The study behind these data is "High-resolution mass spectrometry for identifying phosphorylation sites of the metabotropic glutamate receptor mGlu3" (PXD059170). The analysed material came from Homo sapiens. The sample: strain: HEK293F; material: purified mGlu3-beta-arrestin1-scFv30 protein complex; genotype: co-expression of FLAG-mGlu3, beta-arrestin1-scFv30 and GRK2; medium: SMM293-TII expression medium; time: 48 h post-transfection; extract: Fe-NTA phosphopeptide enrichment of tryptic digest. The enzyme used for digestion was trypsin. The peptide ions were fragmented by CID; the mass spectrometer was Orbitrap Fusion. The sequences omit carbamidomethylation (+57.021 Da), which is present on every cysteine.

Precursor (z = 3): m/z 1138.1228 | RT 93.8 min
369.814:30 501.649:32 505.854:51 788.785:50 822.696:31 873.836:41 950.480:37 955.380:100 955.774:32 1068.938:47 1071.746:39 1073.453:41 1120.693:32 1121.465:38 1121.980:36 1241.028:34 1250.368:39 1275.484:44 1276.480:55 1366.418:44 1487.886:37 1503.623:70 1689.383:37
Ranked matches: no confident match
Neutral mass: 3411.347 Da